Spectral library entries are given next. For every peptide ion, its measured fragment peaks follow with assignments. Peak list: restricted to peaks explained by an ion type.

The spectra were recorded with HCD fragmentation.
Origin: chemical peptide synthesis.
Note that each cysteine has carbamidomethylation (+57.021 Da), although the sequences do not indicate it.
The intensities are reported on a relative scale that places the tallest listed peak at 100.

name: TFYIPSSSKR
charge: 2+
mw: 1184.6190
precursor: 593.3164
mz: [120.08, 136.08, 158.09, 175.12, 216.13, 221.13, 249.12, 249.16, 277.15, 283.14, 286.19, 303.21, 311.14, 331.19, 359.16, 373.22, 394.17, 412.19, 460.25, 477.28, 487.25, 547.28, 564.31, 643.35, 644.34, 661.36, 774.45, 937.51]
intensity: [4, 23, 1, 12, 1, 58, 56, 9, 1, 2, 1, 1, 2, 8, 1, 1, 1, 16, 1, 2, 3, 1, 6, 5, 9, 100, 14, 23]
ion: ["imm(F)", "imm(Y)", "y1-NH3", "y1", "internal SK", "a2", "b2", "internal YI-CO", "internal YI", "internal FY-CO", "y2-NH3", "y2", "internal FY", "y6++", "internal PSSS", "y3-NH3", "b3-H2O", "b3", "y4-NH3", "y4", "internal PSSSK", "y5-NH3", "y5", "y6-H2O", "y6-NH3", "y6", "y7", "y8"]
Confidence in the match: secure, 99%